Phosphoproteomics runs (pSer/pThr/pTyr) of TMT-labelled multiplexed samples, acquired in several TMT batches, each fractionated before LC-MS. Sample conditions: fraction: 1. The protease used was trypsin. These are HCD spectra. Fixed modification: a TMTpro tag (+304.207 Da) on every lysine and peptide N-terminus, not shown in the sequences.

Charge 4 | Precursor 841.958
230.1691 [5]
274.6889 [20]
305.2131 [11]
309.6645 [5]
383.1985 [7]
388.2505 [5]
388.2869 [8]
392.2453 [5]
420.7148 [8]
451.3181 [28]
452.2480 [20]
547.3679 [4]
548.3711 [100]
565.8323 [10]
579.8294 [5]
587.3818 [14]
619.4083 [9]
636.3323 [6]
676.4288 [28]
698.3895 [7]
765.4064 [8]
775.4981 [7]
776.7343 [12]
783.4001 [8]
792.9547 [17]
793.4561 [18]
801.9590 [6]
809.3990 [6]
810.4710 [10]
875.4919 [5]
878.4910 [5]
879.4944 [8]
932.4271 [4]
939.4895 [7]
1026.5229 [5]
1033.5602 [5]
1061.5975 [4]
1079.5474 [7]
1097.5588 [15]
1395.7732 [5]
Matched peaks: 451.32 is y1 +K; 548.37 is y2 +P; 274.69 is y2(2+); 619.41 is y3 +A; 676.43 is y4 +G; 775.50 is y5 +V; 388.25 is y5(2+); 452.25 is b1 +M[Oxidation]; 636.33 is b3 +PS; 783.40 is b4 +F; 939.49 is b6 +GV; 1026.52 is b7 +S; 1097.56 is b8 +A; 875.49 is b6-CH4SO; 1033.56 is b8-CH4SO; 1079.55 is b8-H2O; 587.38 is int PGK; 305.21 is whole tag
Plausible peptides:
  M[Oxidation]PSFGVSAPGKPSLEAS[Phospho]LEVGAPK, 50%
  M[Oxidation]PSFGVSAPGKPS[Phospho]LEASLEVGAPK, 40%